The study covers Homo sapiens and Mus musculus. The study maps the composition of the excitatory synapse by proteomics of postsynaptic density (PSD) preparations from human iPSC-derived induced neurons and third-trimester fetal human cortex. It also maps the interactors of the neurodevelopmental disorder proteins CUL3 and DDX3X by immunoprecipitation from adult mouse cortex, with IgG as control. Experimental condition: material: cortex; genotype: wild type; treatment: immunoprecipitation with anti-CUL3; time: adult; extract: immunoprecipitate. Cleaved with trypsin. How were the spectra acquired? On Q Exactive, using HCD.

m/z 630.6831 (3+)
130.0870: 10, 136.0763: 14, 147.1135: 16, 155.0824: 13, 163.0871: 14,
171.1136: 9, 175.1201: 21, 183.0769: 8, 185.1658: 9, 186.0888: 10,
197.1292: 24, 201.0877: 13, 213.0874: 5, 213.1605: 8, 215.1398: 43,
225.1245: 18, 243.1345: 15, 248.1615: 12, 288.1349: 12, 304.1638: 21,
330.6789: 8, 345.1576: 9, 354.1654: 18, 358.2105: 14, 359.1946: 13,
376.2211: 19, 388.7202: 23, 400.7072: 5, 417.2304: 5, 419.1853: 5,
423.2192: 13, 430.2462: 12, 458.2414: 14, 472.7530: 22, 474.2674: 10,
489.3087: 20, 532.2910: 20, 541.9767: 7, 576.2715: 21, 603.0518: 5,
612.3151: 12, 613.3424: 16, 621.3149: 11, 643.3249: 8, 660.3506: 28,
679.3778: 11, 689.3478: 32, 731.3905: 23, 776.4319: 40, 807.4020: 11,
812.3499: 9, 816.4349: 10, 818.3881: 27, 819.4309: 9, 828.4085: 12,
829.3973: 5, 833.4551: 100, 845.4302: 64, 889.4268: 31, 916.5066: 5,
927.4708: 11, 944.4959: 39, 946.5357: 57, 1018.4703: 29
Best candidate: KQFGAQANVIGPW[+3.9949]IQTK
Match confidence: probable, 90%
PTMs: oxidation to kynurenine on W13
Mass error: +6.1 ppm
Bond coverage: 12 of 16
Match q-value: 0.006
Peak annotations: {"147.1135": "y1 +K", "248.1615": "y2 +T", "376.2211": "y3 +Q", "489.3087": "y4 +I", "679.3778": "y5 +W[+3.9949]", "776.4319": "y6 +P", "388.7202": "y6²⁺", "833.4551": "y7 +G", "417.2304": "y7²⁺", "946.5357": "y8 +I", "532.2910": "b5", "660.3506": "b6 +Q", "330.6789": "b6²⁺", "731.3905": "b7 +A", "845.4302": "b8 +N", "423.2192": "b8²⁺", "944.4959": "b9 +V", "472.7530": "b9²⁺", "130.0870": "y1-NH3", "358.2105": "y3-H2O", "359.1946": "y3-NH3", "816.4349": "y7-NH3", "643.3249": "b6-NH3", "828.4085": "b8-NH3", "927.4708": "b9-NH3", "916.5066": "a9", "155.0824": "internal-GP", "171.1136": "internal-IG", "185.1658": "internal-VI-CO", "186.0888": "internal-AN", "213.1605": "internal-VI", "288.1349": "internal-PW[+3.9949]", "345.1576": "internal-GPW[+3.9949]", "458.2414": "internal-IGPW[+3.9949]"}